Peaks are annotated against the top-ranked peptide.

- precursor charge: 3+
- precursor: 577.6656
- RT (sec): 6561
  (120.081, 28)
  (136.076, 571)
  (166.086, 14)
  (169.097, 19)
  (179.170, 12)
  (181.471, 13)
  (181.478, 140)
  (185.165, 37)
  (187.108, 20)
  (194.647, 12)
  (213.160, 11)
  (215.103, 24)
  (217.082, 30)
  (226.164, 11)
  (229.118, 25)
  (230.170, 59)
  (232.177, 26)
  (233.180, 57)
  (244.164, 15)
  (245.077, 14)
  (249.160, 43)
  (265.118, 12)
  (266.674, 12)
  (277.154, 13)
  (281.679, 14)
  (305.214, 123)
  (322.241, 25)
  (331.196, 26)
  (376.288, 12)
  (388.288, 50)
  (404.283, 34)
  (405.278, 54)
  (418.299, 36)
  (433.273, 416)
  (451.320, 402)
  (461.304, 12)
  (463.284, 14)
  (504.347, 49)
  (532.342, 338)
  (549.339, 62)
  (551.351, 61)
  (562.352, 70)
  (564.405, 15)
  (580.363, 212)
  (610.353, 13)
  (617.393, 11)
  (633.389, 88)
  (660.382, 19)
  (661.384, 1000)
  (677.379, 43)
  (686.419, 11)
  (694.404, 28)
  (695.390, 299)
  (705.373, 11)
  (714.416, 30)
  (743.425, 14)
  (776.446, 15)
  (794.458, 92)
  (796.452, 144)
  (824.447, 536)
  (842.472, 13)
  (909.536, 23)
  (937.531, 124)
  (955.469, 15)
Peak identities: y1 +K[+304.2071] at 451.320 | y1(2+) at 226.164 | y2 +E at 580.363 | y3 +N[+0.9840] at 695.390 | y4 +V at 794.458 | b1 +[+304.2071]-Q at 433.273 | b2 +V at 532.342 | b3 +E at 661.384 | b4 +Y at 824.447 | b5 +L at 937.531 | y2-18 at 562.352 | y2-18(2+) at 281.679 | y3-18 at 677.379 | y4-18 at 776.446 | a1 at 405.278 | a2 at 504.347 | a3 at 633.389 | a4 at 796.452 | a5 at 909.536 | int. LV-28 at 185.165 | int. VN[+0.9840]-28 at 187.108 | int. LV at 213.160 | int. VN[+0.9840] at 215.103 | int. N[+0.9840]E-28 at 217.082 | int. VE at 229.118 | int. N[+0.9840]E at 245.077 | int. YL-28 at 249.160 | int. YL at 277.154 | immonium Y at 136.076 | whole tag at 305.214
Match: [+304.2071]-QVEYLVN[+0.9840]EK[+304.2071] (prob. 99%)
PTMs: a TMTpro tag on the N-terminus, deamidation on N7 and a TMTpro tag on K9
Mass error: +0.1 ppm
Matched intensity: 84%
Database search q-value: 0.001
Stretches of unproven order: none

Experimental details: Species in the dataset: Homo sapiens and Mus musculus. Sample details: run type: fraction series; material: hippocampus; tmt channels: wild type and Crbn knockout mice (4 each); fraction: 4. Digest: trypsin. Instrument: Orbitrap Eclipse (fragmentation by HCD).